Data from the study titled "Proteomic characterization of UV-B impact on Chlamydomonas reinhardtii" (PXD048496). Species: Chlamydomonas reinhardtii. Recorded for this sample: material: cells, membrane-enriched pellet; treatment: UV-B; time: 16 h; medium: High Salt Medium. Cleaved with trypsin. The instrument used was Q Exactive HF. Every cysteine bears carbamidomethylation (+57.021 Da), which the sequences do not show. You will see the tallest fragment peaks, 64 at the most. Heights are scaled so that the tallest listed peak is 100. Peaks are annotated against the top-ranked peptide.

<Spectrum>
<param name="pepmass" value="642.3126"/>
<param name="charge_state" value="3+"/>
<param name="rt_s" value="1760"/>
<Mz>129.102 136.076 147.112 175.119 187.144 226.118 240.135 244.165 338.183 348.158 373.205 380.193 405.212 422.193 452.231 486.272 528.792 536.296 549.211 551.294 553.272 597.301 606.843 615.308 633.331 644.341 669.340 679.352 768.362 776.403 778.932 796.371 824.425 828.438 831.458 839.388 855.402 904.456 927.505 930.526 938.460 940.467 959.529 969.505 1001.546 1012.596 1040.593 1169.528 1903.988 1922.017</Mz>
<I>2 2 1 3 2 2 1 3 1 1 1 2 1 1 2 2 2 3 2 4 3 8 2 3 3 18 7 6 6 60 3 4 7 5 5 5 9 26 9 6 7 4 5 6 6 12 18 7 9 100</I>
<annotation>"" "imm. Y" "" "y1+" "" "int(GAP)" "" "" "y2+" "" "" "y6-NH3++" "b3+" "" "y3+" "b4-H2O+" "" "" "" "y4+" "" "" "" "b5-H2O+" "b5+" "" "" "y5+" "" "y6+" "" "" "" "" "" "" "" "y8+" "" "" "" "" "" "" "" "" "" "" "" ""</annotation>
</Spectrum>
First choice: EFKVECEVGAPQVNYR, 0.99
Modified residues: only the fixed ones; Monoisotopic mass: 1923.9149 Da; Mass error: +0.6 ppm; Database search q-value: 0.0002; Protein match: Elongation factor G, chloroplastic (CHLRE_02g076250v5, A0A2K3E076); Protein's organism: Chlamydomonas reinhardtii; Observed mass: 1923.916 Da